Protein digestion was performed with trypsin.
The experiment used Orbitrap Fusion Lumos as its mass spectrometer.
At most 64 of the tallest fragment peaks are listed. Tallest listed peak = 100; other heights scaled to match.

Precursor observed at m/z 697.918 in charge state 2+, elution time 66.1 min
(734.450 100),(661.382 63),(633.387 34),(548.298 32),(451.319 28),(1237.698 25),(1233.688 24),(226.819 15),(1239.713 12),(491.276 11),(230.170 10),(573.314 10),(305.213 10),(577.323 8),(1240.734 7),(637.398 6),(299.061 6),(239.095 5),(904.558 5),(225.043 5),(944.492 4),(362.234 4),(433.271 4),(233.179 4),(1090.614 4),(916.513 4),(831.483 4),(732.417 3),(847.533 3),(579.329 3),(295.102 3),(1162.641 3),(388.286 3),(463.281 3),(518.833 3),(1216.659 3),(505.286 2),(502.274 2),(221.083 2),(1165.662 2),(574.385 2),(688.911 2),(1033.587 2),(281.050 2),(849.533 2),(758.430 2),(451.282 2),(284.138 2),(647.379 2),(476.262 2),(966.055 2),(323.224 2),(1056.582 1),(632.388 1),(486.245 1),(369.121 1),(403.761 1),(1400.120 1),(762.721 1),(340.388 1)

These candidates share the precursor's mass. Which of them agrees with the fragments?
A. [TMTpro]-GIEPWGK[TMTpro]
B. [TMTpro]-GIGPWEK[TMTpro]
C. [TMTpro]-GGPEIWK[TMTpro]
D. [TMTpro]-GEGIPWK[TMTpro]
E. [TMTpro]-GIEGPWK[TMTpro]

D fits best.

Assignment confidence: confident, 99%
Labelled peaks:
284.138	PW internal
305.213	tag ion
362.234	b1
451.319	y1
463.281	a2
491.276	b2
548.298	b3
633.387	a4
637.398	y2
661.382	b4
688.911	precursor-18^2
734.450	y3
758.430	b5
847.533	y4
904.558	y5
1033.587	y6